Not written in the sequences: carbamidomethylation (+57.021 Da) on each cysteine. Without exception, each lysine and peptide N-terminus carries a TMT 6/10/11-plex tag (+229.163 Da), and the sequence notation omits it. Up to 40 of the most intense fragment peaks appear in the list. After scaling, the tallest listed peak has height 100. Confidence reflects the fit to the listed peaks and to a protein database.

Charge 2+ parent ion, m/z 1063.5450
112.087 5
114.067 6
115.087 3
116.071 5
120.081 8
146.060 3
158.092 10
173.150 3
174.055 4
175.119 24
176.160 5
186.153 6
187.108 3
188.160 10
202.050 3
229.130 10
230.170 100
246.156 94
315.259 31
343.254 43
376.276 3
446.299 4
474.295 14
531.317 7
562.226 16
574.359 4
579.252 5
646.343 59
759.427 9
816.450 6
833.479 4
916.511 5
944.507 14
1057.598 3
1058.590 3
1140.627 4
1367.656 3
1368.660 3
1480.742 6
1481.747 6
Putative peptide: LMGDLGQLTFLEW[+31.9898]DAR
Estimated confidence: 90%
Molecular formula: C92[13C]4H149N22[15N]O29S
Precursor error: +1.8 ppm
Matched intensity: 88%
Bond coverage: 11 of 15
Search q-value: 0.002
Protein match: NADH dehydrogenase [ubiquinone] 1 alpha subcomplex subunit 9, mitochondrial (Ndufa9, Q9DC69)
Order taken from the database: T9-E12, W13-D14
Explained peaks:
| m/z | ion |
|---|---|
| 175.119 | y(1) |
| 246.156 | y(2) |
| 579.252 | y(4) |
| 1367.656 | y(11) |
| 1480.742 | y(12) |
| 343.254 | b(1) |
| 474.295 | b(2) |
| 531.317 | b(3) |
| 646.343 | b(4) |
| 759.427 | b(5) |
| 816.450 | b(6) |
| 944.507 | b(7) |
| 1057.598 | b(8) |
| 158.092 | y(1)-17 |
| 229.130 | y(2)-17 |
| 562.226 | y(4)-17 |
| 1140.627 | b(9)-18 |
| 315.259 | a(1) |
| 446.299 | a(2) |
| 916.511 | a(7) |
| 112.087 | imm(R-17) |
| 120.081 | imm(F) |
| 230.170 | cleaved tag |
| 1368.660 | y(11) iso1 |
| 1481.747 | y(12) iso1 |

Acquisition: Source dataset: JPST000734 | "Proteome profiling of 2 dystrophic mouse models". The biological material was derived from Mus musculus. Experimental condition: strain: C57BL/6 background; material: tibialis anterior muscle; health: mixed: healthy and Duchenne muscular dystrophy models; time: 80 weeks of age; multiplexed genotypes: wild type, mdx, mdx52 (3 mice each); fraction: IEF fraction 15. The protein sample was treated with trypsin for digestion. MS instrument: Q Exactive | fragmentation: HCD.